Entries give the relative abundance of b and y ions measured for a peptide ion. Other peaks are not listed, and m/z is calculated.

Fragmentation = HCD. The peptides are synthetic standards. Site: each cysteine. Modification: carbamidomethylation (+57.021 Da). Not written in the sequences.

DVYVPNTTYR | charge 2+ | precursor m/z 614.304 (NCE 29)
'175.119': 2 y1
'215.103': 20 b2
'338.182': 1 y2
'376.190': 15 y6²⁺
'378.166': 30 b3
'425.725': 1 y7²⁺
'439.230': 1 y3
'477.234': 2 b4
'540.278': 2 y4
'654.321': 3 y5
'751.373': 100 y6
'850.442': 13 y7
'1013.505': 19 y8

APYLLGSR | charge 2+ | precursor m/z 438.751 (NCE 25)
'169.097': 24 b2
'175.119': 2 y1
'216.632': 1 y4²⁺
'262.151': 2 y2
'273.174': 1 y5²⁺
'319.172': 27 y3
'332.160': 14 b3
'354.706': 3 y6²⁺
'403.232': 100 y7²⁺
'432.257': 49 y4
'445.245': 10 b4
'545.341': 44 y5
'558.329': 4 b5
'615.350': 1 b6
'708.404': 56 y6
'805.457': 7 y7

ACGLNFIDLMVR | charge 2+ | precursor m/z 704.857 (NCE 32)
'175.119': 14 y1
'232.075': 34 b2
'274.187': 5 y2
'289.096': 52 b3
'402.181': 7 b4
'405.228': 14 y3
'516.224': 4 b5
'518.312': 37 y4
'633.339': 50 y5
'663.292': 6 b6
'669.339': 2 y11²⁺
'746.423': 62 y6
'893.491': 62 y7
'1007.534': 100 y8
'1120.618': 19 y9
'1177.640': 81 y10

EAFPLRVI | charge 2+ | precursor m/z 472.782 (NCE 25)
'132.102': 2 y1
'201.087': 22 b2
'231.170': 3 y2
'299.208': 76 y5²⁺
'348.155': 4 b3
'372.742': 25 y6²⁺
'387.271': 7 y3
'500.355': 10 y4
'597.408': 100 y5
'744.477': 17 y6
'815.514': 2 y7

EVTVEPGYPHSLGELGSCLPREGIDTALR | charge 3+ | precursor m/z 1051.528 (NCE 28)
'175.119': 18 y1
'229.118': 23 b2
'330.166': 56 b3
'429.234': 15 b4
'460.288': 55 y4
'558.277': 14 b5
'564.312': 2 y10²⁺
'712.351': 2 b7
'744.385': 2 y13²⁺
'745.420': 7 y7
'772.896': 8 y14²⁺
'829.438': 6 y15²⁺
'833.410': 3 b16²⁺
'874.463': 3 y8
'875.415': 9 b8
'893.959': 2 y16²⁺
'922.470': 21 y17²⁺
'979.012': 10 y18²⁺
'1022.528': 28 y19²⁺
'1091.058': 7 y20²⁺
'1139.584': 92 y21²⁺
'1221.116': 5 y22²⁺
'1249.626': 10 y23²⁺
'1289.634': 13 b24²⁺
'1298.153': 100 y24²⁺
'1362.674': 16 y25²⁺
'1462.732': 3 y27²⁺

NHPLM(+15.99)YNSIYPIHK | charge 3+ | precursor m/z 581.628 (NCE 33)
'147.113': 15 y1
'247.658': 8 y4²⁺
'252.109': 77 b2
'284.172': 69 y2
'305.144': 18 b5²⁺
'329.190': 11 y5²⁺
'349.162': 3 b3
'386.676': 1 b6²⁺
'397.256': 8 y3
'429.248': 3 y7²⁺
'443.697': 5 b7²⁺
'462.246': 34 b4
'487.213': 19 b8²⁺
'494.309': 100 y4
'567.801': 1 y9²⁺
'609.281': 58 b5
'641.318': 3 y10²⁺
'657.372': 93 y5
'697.860': 1 y11²⁺
'746.387': 6 y12²⁺
'770.456': 17 y6
'772.345': 21 b6
'857.488': 28 y7
'886.388': 11 b7
'971.531': 7 y8
'973.420': 17 b8
'1086.504': 4 b9
'1134.594': 4 y9
'1281.630': 1 y10

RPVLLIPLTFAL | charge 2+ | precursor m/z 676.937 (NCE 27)
'132.102': 19 y1
'203.139': 34 y2
'346.745': 4 b6²⁺
'350.207': 7 y3
'395.271': 17 b7²⁺
'451.255': 5 y4
'451.813': 3 b8²⁺
'502.337': 26 b9²⁺
'564.339': 7 y5
'575.871': 4 b10²⁺
'579.398': 7 b5
'611.390': 8 b11²⁺
'661.392': 17 y6
'692.482': 100 b6
'902.619': 20 b8
'1003.666': 32 b9
'1150.735': 13 b10

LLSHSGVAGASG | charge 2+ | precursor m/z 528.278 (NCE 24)
'163.071': 100 y2
'227.175': 8 b2
'234.108': 8 y3
'291.130': 8 y4
'362.167': 11 y5
'383.216': 1 b8²⁺
'411.727': 15 b9²⁺
'447.246': 35 b10²⁺
'451.266': 2 b4
'461.235': 1 y6
'490.762': 37 b11²⁺
'538.298': 3 b5
'595.320': 2 b6
'605.289': 1 y8
'694.388': 21 b7
'742.348': 1 y9
'765.425': 21 b8
'822.447': 26 b9
'829.380': 10 y10
'893.484': 75 b10
'942.464': 1 y11

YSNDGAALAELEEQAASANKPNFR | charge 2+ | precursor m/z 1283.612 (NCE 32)
'175.119': 10 y1
'251.103': 2 b2
'322.187': 4 y2
'365.146': 2 b3
'436.230': 5 y3
'480.173': 8 b4
'533.283': 100 y4
'537.194': 2 b5
'608.231': 7 b6
'661.378': 18 y5
'679.268': 11 b7
'731.358': 3 y13²⁺
'775.421': 12 y6
'787.900': 2 y14²⁺
'792.352': 6 b8
'852.421': 3 y15²⁺
'863.389': 6 b9
'887.940': 6 y16²⁺
'933.490': 36 y8
'944.482': 8 y17²⁺
'980.000': 11 y18²⁺
'992.432': 6 b10
'1004.527': 31 y9
'1015.519': 3 y19²⁺
'1044.029': 15 y20²⁺
'1075.564': 33 y10
'1101.543': 4 y21²⁺
'1105.516': 3 b11
'1158.564': 4 y22²⁺
'1202.080': 3 y23²⁺
'1203.623': 24 y11
'1234.559': 4 b12
'1332.666': 30 y12
'1363.601': 3 b13
'1461.708': 32 y13
'1491.660': 1 b14
'1562.697': 2 b15
'1574.792': 28 y14
'1703.835': 25 y15
'1774.872': 32 y16
'1887.956': 10 y17
'1958.993': 5 y18